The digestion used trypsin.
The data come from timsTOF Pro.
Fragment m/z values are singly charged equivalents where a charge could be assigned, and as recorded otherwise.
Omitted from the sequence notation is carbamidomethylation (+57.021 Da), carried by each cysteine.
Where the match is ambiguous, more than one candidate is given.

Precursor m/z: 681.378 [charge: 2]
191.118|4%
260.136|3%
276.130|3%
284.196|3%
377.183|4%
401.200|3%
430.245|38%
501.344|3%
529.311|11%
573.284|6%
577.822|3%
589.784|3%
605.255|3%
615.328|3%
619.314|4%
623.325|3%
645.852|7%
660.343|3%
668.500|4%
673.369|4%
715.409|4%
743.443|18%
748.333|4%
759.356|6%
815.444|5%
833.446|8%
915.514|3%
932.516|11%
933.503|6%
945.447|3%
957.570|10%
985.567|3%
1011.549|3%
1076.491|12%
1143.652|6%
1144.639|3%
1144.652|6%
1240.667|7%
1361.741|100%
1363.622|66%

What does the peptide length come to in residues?
A total of 11 residues.

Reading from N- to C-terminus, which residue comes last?
Residue: lysine (K).

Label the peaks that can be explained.
precursor	1361.741
y3	430.245
y6	743.443
b8	932.516
y4	529.311
y7	957.570
b7	833.446
y10 2+	645.852
y9 M+1	1144.652
y9	1143.652
b7-H2O	815.444
b5	619.314
a2	191.118
int GEK(hib)	401.200
b3	276.130
b9-H2O	1011.549

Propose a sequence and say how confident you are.
1. AFGEK(hib)TIVPWK [90%]

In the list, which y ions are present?
y3, y4, y6, y7, y9 and y10.

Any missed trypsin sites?
None.

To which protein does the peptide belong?
E3 ubiquitin-protein ligase CBL (Cbl, P22682), residues 191 to 201.

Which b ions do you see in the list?
b3, b5, b7 and b8.